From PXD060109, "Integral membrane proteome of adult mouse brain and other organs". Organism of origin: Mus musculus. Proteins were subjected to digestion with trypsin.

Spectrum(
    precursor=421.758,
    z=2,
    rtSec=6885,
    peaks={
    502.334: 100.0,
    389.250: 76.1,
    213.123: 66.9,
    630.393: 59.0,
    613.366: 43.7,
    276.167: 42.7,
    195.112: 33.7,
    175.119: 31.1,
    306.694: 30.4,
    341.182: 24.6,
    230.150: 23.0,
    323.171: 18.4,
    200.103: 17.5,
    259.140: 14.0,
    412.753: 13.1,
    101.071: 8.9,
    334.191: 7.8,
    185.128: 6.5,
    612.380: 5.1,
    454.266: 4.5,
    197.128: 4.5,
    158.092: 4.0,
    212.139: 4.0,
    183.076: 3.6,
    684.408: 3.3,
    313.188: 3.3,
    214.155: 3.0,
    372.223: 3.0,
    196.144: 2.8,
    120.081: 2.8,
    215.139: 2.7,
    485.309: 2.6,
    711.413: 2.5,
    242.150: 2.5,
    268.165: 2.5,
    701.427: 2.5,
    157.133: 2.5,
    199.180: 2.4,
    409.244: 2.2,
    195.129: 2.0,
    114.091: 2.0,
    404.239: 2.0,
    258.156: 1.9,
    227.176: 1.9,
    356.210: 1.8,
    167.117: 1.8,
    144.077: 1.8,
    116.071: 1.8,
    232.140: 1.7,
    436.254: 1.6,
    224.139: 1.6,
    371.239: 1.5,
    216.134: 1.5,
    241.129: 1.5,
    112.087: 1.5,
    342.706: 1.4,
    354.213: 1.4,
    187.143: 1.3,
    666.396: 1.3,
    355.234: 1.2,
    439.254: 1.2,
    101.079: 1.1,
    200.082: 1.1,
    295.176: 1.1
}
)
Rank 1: (fo)-LAQLITR
Confidence: 0.45
Also possible: (fo)-LAQIITR (0.45)
Mass alone cannot separate the I and L versions.
Measured neutral mass: 841.501 Da
Ion assignments (top candidate): 101.071 = Imm-Q, 112.087 = Imm-R-NH3, 114.091 = a1, 158.092 = y1-NH3, 175.119 = y1, 185.128 = a2, 187.143 = int(IT-CO), 195.112 = b2-H2O, 197.128 = int(IT-H2O), 199.180 = int(LI-CO), 200.103 = int(AQ), 213.123 = b2, 214.155 = int(QL-CO), 215.139 = int(IT), 227.176 = int(LI), 242.150 = int(QL), 258.156 = y2-H2O, 259.140 = y2-NH3, 276.167 = y2, 306.694 = y5-H2O 2+, 313.188 = a3, 323.171 = b3-H2O, 341.182 = b3, 342.706 = y6-NH3 2+, 355.234 = int(QLI), 371.239 = y3-H2O, 372.223 = y3-NH3, 389.250 = y3, 412.753 = p-H2O 2+, 436.254 = b4-H2O, 454.266 = b4, 485.309 = y4-NH3, 502.334 = y4, 612.380 = y5-H2O, 613.366 = y5-NH3, 630.393 = y5, 684.408 = y6-NH3, 701.427 = y6